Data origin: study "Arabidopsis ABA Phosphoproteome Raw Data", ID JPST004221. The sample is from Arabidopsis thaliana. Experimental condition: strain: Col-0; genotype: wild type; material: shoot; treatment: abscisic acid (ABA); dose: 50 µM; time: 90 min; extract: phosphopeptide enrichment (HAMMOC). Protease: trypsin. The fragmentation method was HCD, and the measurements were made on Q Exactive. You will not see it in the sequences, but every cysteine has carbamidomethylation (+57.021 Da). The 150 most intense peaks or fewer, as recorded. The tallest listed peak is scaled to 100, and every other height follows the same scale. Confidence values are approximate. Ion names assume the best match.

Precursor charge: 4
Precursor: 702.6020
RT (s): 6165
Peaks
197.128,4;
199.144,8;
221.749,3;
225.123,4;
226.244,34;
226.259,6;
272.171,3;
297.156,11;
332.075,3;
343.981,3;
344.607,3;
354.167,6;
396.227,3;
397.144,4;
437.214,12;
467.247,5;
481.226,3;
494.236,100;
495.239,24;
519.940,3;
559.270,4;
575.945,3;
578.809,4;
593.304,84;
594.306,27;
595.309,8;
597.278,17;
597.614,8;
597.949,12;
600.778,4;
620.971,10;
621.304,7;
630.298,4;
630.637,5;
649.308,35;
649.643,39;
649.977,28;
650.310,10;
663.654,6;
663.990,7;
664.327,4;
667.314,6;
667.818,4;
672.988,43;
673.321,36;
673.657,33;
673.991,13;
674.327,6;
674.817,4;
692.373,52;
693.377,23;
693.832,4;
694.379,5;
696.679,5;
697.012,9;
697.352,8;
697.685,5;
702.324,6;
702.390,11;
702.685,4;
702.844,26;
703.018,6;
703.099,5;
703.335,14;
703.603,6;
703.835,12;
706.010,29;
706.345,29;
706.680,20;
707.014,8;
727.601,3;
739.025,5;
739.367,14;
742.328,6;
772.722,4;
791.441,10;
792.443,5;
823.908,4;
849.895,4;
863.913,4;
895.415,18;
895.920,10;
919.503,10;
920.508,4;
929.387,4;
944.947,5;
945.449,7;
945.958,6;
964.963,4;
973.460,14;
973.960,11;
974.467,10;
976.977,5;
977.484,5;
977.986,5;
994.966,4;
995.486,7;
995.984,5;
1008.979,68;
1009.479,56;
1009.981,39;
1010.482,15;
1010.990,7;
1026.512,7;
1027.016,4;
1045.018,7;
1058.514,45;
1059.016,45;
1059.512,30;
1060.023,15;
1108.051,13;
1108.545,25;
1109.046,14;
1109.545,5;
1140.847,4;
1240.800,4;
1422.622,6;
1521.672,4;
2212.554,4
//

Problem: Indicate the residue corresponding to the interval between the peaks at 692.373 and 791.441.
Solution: A residue mass of 99.068, that of valine (V), matches the observed gap of 99.068.

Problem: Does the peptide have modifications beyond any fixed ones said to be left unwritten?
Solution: Yes, this peptide carries cyclisation to pyroglutamate on the N-terminus and oxidation on M10.

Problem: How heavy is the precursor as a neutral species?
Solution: Using (m/z − 1.00728) × 4, the mass is 2806.379 Da.

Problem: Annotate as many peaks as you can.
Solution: 437.214 -> y3+ +FDR | 494.236 -> y4+ +G | 593.304 -> y5+ +V | 297.156 -> y5++ | 692.373 -> y6+ +V | 791.441 -> y7+ +V | 396.227 -> y7++ | 919.503 -> y9+ +GA | 225.123 -> b2+ +[Gln->pyro-Glu]-QI | 354.167 -> b3+ +E | 467.247 -> b4+ +L | 578.809 -> b10++ | 895.415 -> b15++ | 597.278 -> b15+++ | 944.947 -> b16++ +V | 630.298 -> b16+++ | 973.460 -> b17++ +G | 649.308 -> b17+++ | 1008.979 -> b18++ +A | 672.988 -> b18+++ | 1058.514 -> b19++ +V | 706.010 -> b19+++ | 1108.051 -> b20++ +V | 197.128 -> a2+ | 199.144 -> int. VV | 495.239 -> y4+ isotope | 594.306 -> y5+ isotope | 595.309 -> y5+ 2nd isotope | 597.614 -> b15+++ isotope | 597.949 -> b15+++ 2nd isotope | 630.637 -> b16+++ isotope | 649.643 -> b17+++ isotope | 649.977 -> b17+++ 2nd isotope | 650.310 -> b17+++ 3rd isotope | 673.321 -> b18+++ isotope | 673.657 -> b18+++ 2nd isotope | 673.991 -> b18+++ 3rd isotope | 693.377 -> y6+ isotope | 694.379 -> y6+ 2nd isotope | 706.345 -> b19+++ isotope | 706.680 -> b19+++ 2nd isotope | 707.014 -> b19+++ 3rd isotope | 792.443 -> y7+ isotope | 895.920 -> b15++ isotope | 920.508 -> y9+ isotope | 945.449 -> b16++ isotope | 945.958 -> b16++ 2nd isotope | 973.960 -> b17++ isotope | 974.467 -> b17++ 2nd isotope | 1009.479 -> b18++ isotope | 1009.981 -> b18++ 2nd isotope | 1010.482 -> b18++ 3rd isotope | 1059.016 -> b19++ isotope | 1059.512 -> b19++ 2nd isotope | 1060.023 -> b19++ 3rd isotope | 1108.545 -> b20++ isotope | 1109.046 -> b20++ 2nd isotope | 1109.545 -> b20++ 3rd isotope

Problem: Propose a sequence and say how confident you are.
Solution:
- [Gln->pyro-Glu]-QIELKPGFLM[Oxidation]EHDHDVGAVVVGFDR (confidence 0.99)

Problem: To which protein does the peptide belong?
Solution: Phosphoglycolate phosphatase 1B, chloroplastic (PGLP1B, P0DKC4), residues 195 to 219; it is shared, with other genes numbering 2.

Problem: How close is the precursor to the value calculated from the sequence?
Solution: The expected m/z is 702.6010, making the error +1.4 ppm.

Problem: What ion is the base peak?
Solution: m/z 494.236 is y4+: the last 4 residues (GFDR), charge 1+.

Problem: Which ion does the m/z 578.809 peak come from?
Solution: The peak at m/z 578.809 is b10++: the first 10 residues (QIELKPGFLM), charge 2+.